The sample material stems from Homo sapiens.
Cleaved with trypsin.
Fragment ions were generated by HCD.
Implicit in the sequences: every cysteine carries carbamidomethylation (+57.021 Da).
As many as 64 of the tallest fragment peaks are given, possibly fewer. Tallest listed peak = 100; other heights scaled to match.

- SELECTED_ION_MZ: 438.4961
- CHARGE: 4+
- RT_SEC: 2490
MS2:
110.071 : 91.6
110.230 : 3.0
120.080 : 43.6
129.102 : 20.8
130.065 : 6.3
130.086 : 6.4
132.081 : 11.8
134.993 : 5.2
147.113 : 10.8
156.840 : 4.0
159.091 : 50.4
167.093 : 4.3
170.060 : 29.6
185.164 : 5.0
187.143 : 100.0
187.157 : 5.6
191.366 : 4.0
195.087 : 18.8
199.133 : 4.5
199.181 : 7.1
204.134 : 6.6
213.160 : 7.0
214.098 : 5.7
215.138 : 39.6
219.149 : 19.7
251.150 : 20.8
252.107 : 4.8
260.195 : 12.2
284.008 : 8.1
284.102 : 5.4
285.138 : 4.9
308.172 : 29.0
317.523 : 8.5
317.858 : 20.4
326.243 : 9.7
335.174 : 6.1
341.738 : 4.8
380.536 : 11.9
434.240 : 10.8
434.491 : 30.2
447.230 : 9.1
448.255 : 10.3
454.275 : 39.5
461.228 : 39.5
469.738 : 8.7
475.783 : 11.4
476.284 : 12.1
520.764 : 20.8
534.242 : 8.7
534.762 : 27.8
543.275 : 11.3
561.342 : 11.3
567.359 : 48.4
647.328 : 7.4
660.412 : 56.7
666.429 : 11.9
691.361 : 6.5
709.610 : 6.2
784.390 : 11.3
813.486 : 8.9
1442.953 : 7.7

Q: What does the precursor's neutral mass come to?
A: 1749.955 Da, found by subtracting 1.00728 from the m/z and multiplying the difference by 4.

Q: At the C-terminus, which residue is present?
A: Lysine, symbol K.

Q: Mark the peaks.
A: 110.071 -> imm. H, 159.091 -> imm. W, 567.359 -> y5+, 120.080 -> imm. F, 454.275 -> y4+, 461.228 -> b7-NH3++, 308.172 -> int(IGH), 534.762 -> b8-NH3++, 129.102 -> y1-H2O+, 251.150 -> int(HL), 195.087 -> int(GH), 260.195 -> y2+, 476.284 -> y8++ M+1, 666.429 -> y6+, 475.783 -> y8++, 543.275 -> b8++, 784.390 -> b6-NH3+, 434.240 -> prec-NH3++++, 147.113 -> y1+, 813.486 -> y7+, 534.242 -> b4-NH3+, 469.738 -> b7++, 317.523 -> y8+++, 647.328 -> b5-NH3+, 213.160 -> int(VI), 130.086 -> y1-NH3+, 284.102 -> b2-NH3+, 185.164 -> int(VI-CO), 252.107 -> int(NH), 199.133 -> y3++, 167.093 -> int(GH-CO)

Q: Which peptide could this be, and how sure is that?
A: WNHLLHHFVIGHLK [very high, 99%]